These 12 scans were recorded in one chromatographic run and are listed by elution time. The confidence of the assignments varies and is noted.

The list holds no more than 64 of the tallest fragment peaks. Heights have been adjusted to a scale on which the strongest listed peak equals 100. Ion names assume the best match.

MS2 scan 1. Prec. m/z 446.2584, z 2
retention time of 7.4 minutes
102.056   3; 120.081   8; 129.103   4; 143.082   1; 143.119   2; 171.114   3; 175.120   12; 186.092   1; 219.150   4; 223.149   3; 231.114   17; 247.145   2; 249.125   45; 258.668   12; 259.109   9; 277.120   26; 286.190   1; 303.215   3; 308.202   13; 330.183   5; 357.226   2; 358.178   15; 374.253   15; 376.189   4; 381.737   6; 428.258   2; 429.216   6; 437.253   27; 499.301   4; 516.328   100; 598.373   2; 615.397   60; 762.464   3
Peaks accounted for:
y1+ 175.12
y2+ 303.22
y3+ 374.25
y4++ 223.15
y5+ 516.33
y5++ 258.67
y6+ 615.40
y6++ 308.20
y7+ 762.46
y7++ 381.74
b2+ 277.12
b3+ 376.19
y2-NH3+ 286.19
y3-NH3+ 357.23
y5-NH3+ 499.30
y6-NH3+ 598.37
b2-H2O+ 259.11
b3-H2O+ 358.18
b4-H2O+ 429.22
a1+ 102.06
a2+ 249.13
precursor-H2O++ 437.25
internal AA 143.08
internal VA-CO 143.12
internal VA 171.11
internal FV-CO 219.15
internal FV 247.15
imm(F) 120.08
First choice: EFVAAAKR
Confidence: 0.99
Precursor mass error: +5.4 ppm

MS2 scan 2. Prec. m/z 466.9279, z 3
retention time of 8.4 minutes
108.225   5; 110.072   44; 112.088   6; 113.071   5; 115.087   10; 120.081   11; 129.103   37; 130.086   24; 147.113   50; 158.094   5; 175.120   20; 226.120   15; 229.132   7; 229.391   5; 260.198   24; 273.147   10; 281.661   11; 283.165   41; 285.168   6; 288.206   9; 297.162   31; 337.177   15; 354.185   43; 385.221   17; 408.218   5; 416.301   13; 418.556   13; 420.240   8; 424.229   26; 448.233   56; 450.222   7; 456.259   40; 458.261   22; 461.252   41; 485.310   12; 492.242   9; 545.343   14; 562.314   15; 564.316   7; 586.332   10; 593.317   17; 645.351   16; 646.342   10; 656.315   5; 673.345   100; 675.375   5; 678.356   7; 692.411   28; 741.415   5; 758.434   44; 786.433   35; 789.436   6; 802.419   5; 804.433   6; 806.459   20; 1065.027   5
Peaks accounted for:
y1+ 147.11
y3+ 416.30
y4+ 545.34
y5+ 692.41
y6+ 806.46
b3+ 385.22
b4+ 456.26
b5+ 593.32
b5++ 297.16
b6++ 354.19
b8++ 492.24
y1-H2O+ 129.10
y1-NH3+ 130.09
y6-NH3+ 789.44
precursor-NH3+++ 461.25
imm(H) 110.07
imm(R-NH3) 112.09
imm(F) 120.08
First choice: RVEAHNFEIRK
Confidence: 0.99
Precursor mass error: +6.5 ppm

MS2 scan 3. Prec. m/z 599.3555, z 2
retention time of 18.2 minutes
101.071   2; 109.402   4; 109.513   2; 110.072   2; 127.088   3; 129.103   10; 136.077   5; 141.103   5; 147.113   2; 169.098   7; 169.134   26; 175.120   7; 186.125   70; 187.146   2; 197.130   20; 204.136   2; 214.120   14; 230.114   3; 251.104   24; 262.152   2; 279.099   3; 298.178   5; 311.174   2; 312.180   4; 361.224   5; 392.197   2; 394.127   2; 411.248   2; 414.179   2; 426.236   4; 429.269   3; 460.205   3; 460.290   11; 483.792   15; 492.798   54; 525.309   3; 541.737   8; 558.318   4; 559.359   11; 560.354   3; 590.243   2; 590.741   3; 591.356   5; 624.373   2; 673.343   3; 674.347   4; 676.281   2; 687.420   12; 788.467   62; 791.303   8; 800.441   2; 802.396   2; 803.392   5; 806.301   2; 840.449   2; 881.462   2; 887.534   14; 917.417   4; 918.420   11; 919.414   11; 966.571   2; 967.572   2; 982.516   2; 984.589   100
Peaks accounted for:
y1+ 175.12
y2+ 262.15
y3+ 361.22
y4+ 460.29
y5+ 559.36
y6+ 687.42
y7+ 788.47
y8+ 887.53
y9+ 984.59
y9++ 492.80
b2+ 214.12
b3+ 311.17
y9-H2O+ 966.57
y9-NH3+ 967.57
y9-H2O++ 483.79
a2+ 186.13
internal VP-CO 169.13
internal VP 197.13
internal TQ 230.11
internal PVT 298.18
internal PVTQ 426.24
internal PVTQV 525.31
internal PVTQVV 624.37
imm(Q) 101.07
First choice: NVPVTQVVVSR
Confidence: 0.99
Precursor mass error: +7.3 ppm
Likely co-fragmented peptide: DYDEDFVHR/2 at m/z 598.26, with b2+ 279.10, y2+ 312.18, b3+ 394.13, y3+ 411.25, y4+ 558.32, y5+ 673.34, y7+ 917.42

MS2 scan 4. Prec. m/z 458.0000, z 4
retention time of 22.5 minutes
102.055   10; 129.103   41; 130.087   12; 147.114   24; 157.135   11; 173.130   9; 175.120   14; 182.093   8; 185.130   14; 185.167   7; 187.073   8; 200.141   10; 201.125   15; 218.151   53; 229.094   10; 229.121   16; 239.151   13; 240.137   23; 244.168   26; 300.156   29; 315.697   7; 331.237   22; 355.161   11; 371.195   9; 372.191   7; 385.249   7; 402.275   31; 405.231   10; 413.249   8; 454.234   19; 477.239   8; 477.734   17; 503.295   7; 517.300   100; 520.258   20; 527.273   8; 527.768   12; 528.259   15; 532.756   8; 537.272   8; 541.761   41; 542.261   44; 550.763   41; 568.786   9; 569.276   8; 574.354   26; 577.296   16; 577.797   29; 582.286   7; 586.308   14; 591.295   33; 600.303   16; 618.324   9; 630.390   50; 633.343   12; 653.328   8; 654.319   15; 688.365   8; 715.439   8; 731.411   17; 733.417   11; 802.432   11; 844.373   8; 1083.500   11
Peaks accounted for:
y1+ 147.11
y2+ 218.15
y3+ 331.24
y4+ 402.28
y5+ 517.30
y6+ 630.39
y6++ 315.70
b3+ 372.19
b10++ 550.76
b11++ 600.30
y1-H2O+ 129.10
y1-NH3+ 130.09
y2-H2O+ 200.14
y2-NH3+ 201.13
y4-NH3+ 385.25
b2-H2O+ 239.15
b2-NH3+ 240.14
b3-NH3+ 355.16
b4-NH3+ 454.23
b6-H2O+ 653.33
b6-NH3+ 654.32
b9-H2O++ 477.24
b9-NH3++ 477.73
b10-NH3+ 1083.50
b10-H2O++ 541.76
b10-NH3++ 542.26
b11-H2O++ 591.30
internal AI-CO 157.14
internal AI 185.13
internal DA 187.07
internal EV 229.12
internal VAE 300.16
internal DAIA 371.20
imm(E) 102.06
First choice: QKDVAEKGDEVLDAIAK
Confidence: 0.99
Precursor mass error: +7.1 ppm

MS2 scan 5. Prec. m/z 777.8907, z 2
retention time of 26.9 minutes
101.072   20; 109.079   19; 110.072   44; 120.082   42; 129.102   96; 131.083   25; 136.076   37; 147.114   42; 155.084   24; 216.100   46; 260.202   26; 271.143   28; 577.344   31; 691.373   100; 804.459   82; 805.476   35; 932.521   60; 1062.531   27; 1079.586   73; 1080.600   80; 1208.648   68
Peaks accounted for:
y6+ 691.37
y7+ 804.46
y8+ 932.52
y9+ 1079.59
y10+ 1208.65
b3+ 216.10
a2+ 131.08
imm(Q) 101.07
imm(F) 120.08
First choice: SAGMEFQINTTVTR
Confidence: 0.90
Precursor mass error: +10.3 ppm

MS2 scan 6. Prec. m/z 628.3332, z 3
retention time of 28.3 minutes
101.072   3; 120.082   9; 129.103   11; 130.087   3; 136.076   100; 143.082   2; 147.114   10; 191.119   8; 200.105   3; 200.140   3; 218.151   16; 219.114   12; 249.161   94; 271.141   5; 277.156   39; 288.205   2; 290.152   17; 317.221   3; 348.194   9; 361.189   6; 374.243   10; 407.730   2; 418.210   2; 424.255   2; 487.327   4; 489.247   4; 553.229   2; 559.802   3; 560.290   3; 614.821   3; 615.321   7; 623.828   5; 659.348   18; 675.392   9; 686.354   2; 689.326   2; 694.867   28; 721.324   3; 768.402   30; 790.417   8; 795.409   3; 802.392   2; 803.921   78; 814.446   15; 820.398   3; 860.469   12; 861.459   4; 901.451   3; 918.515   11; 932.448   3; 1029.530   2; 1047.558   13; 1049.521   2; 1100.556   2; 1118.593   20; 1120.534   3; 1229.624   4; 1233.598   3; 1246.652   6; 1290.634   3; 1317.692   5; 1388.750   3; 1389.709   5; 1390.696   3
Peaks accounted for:
y1+ 147.11
y2+ 218.15
y3+ 317.22
y4+ 374.24
y5+ 487.33
y7+ 675.39
y8+ 790.42
y9+ 918.52
y10+ 1047.56
y11+ 1118.59
y11++ 559.80
y12+ 1246.65
y12++ 623.83
y13+ 1317.69
y13++ 659.35
y14++ 694.87
y15++ 768.40
y16++ 803.92
y17++ 860.47
b2+ 277.16
b3+ 348.19
y1-H2O+ 129.10
y1-NH3+ 130.09
y2-H2O+ 200.14
y12-NH3+ 1229.62
y12-H2O++ 614.82
y12-NH3++ 615.32
y14-NH3++ 686.35
y16-NH3++ 795.41
a2+ 249.16
internal AA 143.08
internal AF-CO 191.12
internal AQ 200.11
internal AF 219.11
internal AAQ 271.14
internal AFA 290.15
internal AFAA 361.19
internal FAAQ 418.21
imm(Q) 101.07
imm(F) 120.08
imm(Y) 136.08
First choice: YLAFAAQAEKDGMIGVAK
Confidence: 0.99
Precursor mass error: +6.3 ppm

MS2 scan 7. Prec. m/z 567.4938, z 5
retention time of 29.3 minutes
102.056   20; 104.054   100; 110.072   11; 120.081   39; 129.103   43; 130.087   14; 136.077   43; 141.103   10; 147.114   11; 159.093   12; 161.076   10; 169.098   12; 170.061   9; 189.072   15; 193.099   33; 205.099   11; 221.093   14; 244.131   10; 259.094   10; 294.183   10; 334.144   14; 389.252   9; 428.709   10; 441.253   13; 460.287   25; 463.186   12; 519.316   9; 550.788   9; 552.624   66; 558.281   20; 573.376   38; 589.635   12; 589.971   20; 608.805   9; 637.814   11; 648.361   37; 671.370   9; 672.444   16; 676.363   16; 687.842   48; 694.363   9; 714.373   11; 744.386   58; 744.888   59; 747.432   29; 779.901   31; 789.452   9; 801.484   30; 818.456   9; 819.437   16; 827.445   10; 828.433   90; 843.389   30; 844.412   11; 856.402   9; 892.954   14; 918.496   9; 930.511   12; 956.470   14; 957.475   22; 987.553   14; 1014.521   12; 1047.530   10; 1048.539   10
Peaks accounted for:
y1+ 147.11
y2+ 294.18
y3+ 441.25
y6+ 856.40
y6++ 428.71
y11++ 687.84
y12++ 744.39
y13++ 779.90
y14++ 828.43
y14+++ 552.62
y15++ 892.95
y16++ 957.48
b2+ 189.07
y1-H2O+ 129.10
y1-NH3+ 130.09
a2+ 161.08
internal PA-CO 141.10
internal PA 169.10
internal GY-CO 193.10
internal GY 221.09
internal DK 244.13
internal EE 259.09
imm(E) 102.06
imm(M) 104.05
imm(H) 110.07
imm(F) 120.08
imm(Y) 136.08
y12++ M+1 744.89
First choice: MGYIDKVLEEPALGARPHHYDFFK
Confidence: 0.90
Precursor mass error: +9.5 ppm
Likely co-fragmented peptide: LHSYGPMGLVELTSAK/3 at m/z 568.30, with y5+ 519.32, y6+ 648.36, y7+ 747.43, b8+ 843.39, b9+ 956.47

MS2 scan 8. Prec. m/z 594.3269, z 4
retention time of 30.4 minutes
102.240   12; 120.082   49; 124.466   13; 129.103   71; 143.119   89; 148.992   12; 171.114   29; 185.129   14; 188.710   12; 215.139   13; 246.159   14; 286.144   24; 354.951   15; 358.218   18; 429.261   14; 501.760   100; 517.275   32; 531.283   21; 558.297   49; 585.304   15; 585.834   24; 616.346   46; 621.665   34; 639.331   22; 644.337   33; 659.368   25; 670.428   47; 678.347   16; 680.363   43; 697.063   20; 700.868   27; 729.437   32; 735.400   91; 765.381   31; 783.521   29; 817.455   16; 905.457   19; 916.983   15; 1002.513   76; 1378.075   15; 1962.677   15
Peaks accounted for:
y2+ 246.16
y5+ 517.28
y6+ 616.35
y7+ 729.44
y8++ 429.26
y14++ 680.36
y18+++ 621.67
y19+++ 659.37
y20+++ 697.06
y21+++ 735.40
b2+ 171.11
b3+ 286.14
a2+ 143.12
internal LA 185.13
imm(F) 120.08
First choice: AVDLLAERFADSGATKIVAAEAR
Confidence: 0.90
Precursor mass error: +5.6 ppm

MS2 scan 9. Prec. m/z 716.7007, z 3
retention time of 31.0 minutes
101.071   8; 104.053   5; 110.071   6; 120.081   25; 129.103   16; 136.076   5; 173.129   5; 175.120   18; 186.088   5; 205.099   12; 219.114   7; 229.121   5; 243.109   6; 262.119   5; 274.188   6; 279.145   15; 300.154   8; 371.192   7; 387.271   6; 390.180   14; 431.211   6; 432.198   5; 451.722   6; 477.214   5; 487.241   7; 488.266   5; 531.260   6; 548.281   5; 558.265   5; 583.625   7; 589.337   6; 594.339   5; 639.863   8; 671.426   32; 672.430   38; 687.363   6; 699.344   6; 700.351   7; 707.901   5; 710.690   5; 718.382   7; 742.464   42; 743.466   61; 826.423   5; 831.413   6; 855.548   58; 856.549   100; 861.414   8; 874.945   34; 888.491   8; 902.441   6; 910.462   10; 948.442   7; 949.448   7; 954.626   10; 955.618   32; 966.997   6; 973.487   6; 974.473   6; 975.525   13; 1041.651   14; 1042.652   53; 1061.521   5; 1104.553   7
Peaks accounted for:
y1+ 175.12
y5+ 589.34
y6+ 718.38
y8+ 888.49
y9+ 975.53
y9++ 488.27
y10+ 1104.55
y18++ 974.47
b6+ 700.35
b7+ 831.41
b8+ 902.44
b8++ 451.72
b9+ 973.49
b9++ 487.24
a2+ 173.13
precursor-H2O+++ 710.69
imm(M) 104.05
First choice: SLRDEVMAAAESGLEKNTAR
Confidence: 0.90
Precursor mass error: +7.5 ppm

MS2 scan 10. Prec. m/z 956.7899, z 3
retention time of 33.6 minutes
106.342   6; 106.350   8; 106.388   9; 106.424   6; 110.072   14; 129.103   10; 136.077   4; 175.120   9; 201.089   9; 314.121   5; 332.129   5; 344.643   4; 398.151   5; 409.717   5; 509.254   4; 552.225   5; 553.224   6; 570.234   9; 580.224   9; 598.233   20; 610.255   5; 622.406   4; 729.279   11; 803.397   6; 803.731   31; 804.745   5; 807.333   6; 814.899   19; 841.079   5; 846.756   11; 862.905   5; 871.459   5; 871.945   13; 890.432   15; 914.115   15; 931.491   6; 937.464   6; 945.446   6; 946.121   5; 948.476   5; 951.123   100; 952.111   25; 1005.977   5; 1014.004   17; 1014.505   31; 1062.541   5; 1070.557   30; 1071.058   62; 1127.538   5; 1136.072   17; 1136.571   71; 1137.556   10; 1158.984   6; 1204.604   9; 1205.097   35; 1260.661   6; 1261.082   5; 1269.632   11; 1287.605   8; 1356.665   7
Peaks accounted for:
y1+ 175.12
y11+ 1287.61
y14++ 814.90
y18++ 1014.00
y19++ 1070.56
y20++ 1136.07
y21++ 1204.60
b2+ 201.09
b3+ 332.13
b5+ 598.23
b6+ 729.28
b3-H2O+ 314.12
b5-H2O+ 580.22
precursor-NH3+++ 951.12
internal MEH 398.15
imm(H) 110.07
y18++ M+1 1014.51
y19++ M+1 1071.06
First choice: EAMEHMLDGILGQRPEFEISGHSER
Confidence: 0.90
Precursor mass error: +5.2 ppm

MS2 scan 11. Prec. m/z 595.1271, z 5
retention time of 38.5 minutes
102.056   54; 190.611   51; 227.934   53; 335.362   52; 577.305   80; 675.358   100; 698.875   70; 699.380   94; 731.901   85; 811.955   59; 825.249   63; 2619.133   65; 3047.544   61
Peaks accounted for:
y5+ 577.31
y12++ 698.88
y14++ 811.96
b12++ 675.36
b13++ 731.90
imm(E) 102.06
y12++ M+1 699.38
First choice: FKKEIVSEATTDLINVHINEIMGELK
Confidence: 0.60
Alternatives: something unlisted - 0.40

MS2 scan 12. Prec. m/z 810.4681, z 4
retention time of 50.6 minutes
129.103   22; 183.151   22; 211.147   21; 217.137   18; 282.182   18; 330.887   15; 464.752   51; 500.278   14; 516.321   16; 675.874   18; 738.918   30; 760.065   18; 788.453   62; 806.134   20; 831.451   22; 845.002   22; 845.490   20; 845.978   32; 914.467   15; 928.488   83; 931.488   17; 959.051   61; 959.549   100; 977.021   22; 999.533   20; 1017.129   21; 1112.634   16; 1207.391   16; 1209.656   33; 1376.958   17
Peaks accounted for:
y6+ 516.32
y8+ 831.45
y9+ 928.49
y9++ 464.75
y10+ 999.53
y10++ 500.28
y11+ 1112.63
y12+ 1209.66
b13++ 738.92
b14++ 788.45
b15++ 845.00
b17++ 959.05
y1-H2O+ 129.10
internal LP-CO 183.15
internal LP 211.15
internal PLA 282.18
b17++ M+1 959.55
First choice: ILPHALFKLEEANVILDLPLAPWEAALGGK
Confidence: 0.90
Precursor mass error: +8.2 ppm

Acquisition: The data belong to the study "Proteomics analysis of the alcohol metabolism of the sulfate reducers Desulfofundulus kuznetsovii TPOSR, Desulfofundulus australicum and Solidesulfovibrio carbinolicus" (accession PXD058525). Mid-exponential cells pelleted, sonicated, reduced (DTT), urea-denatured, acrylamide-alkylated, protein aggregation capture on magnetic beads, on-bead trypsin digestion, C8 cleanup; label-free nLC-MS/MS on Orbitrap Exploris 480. Experimental condition: material: cells; genotype: wild type; treatment: electron donor: ethanol; dose: 20 mM; medium: sulfate basal medium with cobalt and vitamin B12; time: mid-exponential phase. enzyme=trypsin. Fragmentation: HCD; instrument: Orbitrap Exploris 480.